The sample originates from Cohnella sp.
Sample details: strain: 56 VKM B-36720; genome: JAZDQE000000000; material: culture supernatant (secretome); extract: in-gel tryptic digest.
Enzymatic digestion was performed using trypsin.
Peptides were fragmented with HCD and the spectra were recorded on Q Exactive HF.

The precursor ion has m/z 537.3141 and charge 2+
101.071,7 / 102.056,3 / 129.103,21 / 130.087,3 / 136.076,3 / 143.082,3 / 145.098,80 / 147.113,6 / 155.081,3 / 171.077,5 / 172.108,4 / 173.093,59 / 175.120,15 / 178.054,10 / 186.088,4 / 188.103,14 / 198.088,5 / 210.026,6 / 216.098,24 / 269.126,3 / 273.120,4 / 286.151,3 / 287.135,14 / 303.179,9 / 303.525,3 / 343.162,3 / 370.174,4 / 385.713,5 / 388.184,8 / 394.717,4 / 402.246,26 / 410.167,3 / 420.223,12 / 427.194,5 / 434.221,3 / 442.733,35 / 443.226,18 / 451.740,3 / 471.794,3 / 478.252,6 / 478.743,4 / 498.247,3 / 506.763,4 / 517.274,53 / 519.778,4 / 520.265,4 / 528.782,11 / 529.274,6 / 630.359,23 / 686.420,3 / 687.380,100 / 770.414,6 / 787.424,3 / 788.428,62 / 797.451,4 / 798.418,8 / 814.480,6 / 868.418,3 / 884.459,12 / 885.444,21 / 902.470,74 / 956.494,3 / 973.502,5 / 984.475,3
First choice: MKQQLANLK, 90%
Modifications: none; Chemical formula: C46H84N14O13S; Monoisotopic mass: 1072.6063 Da; Backbone bonds with an ion: 4 of 8; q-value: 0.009; Protein: Large ribosomal subunit protein bL35 (rpmI, A0ABT6TK17); Location: 58-66; Residues the ladder does not order: Q4-L8
Fragment ions:
- 147.113: y1
- 686.420: y6
- 814.480: y7
- 471.794: y8++
- 129.103: y1-H2O
- 130.087: y1-NH3
- 797.451: y7-NH3
- 498.247: b4-H2O
- 101.071: immonium Q